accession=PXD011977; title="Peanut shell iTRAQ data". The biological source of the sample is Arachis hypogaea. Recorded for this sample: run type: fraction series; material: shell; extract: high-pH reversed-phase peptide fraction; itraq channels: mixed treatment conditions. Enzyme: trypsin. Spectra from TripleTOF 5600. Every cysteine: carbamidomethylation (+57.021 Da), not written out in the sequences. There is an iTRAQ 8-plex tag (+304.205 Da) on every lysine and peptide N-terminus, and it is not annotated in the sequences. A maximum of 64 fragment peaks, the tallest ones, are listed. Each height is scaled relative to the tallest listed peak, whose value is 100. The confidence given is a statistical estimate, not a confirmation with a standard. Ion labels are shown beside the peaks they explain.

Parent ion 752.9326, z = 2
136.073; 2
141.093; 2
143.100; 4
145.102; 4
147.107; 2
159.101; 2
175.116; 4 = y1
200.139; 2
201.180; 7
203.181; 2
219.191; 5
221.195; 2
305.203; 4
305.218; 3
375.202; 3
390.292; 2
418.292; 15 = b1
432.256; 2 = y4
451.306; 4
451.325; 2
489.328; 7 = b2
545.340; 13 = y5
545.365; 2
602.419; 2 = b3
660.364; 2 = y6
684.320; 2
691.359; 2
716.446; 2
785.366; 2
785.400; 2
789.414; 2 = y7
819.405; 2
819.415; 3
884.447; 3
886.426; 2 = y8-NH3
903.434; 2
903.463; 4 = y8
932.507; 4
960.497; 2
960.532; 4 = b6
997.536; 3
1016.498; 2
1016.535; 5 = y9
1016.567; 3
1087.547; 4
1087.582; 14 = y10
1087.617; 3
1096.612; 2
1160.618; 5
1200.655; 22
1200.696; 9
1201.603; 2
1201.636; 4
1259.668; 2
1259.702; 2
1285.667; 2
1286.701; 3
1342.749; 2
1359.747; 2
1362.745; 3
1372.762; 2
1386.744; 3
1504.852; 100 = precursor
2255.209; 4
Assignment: LALNEDLSIGR
How sure: 0.99
Modified residues: only the fixed ones | Theoretical neutral mass: 1503.8564 Da | Share of listed intensity explained: 52% | Backbone bonds with an ion: 8 of 10 | Residues the ladder does not order: S8-G10